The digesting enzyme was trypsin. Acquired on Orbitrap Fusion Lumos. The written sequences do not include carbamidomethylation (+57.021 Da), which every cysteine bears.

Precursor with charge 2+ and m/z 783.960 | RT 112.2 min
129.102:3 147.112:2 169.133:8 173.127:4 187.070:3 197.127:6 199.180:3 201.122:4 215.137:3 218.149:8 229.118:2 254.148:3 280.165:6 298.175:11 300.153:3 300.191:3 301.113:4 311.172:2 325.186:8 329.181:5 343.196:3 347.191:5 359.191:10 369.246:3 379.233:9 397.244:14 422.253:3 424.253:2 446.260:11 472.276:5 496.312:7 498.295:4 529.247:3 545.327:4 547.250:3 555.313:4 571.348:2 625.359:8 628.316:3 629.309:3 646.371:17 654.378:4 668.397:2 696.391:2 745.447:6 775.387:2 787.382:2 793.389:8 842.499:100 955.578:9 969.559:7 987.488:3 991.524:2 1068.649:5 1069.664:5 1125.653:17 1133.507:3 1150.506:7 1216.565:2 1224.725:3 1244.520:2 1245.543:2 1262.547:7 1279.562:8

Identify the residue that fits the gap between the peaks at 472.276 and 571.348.
A gap of 99.072 fits valine (V), residue mass 99.068.

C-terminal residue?
Lysine (K)

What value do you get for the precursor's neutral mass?
Subtract 1.00728 from the m/z and multiply the result by 2: 1565.905 Da.

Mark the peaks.
y1: 147.11
y3: 359.19
y4: 472.28
y5: 571.35
y9: 969.56
y11: 1125.65
y12: 1224.73
b4: 343.20
y1-18: 129.10
y13-18^2: 654.38
b4-18: 325.19
b5-18: 424.25

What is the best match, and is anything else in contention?
AGITVGVADIVVLPDK
Confidence in the match: 0.99
Further peaks fit a co-eluting peptide: IGM(+15.99)TQVFGENGELIPVTVVEAK, 3+, precursor 783.08. Ions: y2 218.15, y3 347.19, y4 446.26, y5 545.33, b5 547.25, y6 646.37, y7 745.45, b7 793.39, y8 842.50, y9 955.58, b12 1279.56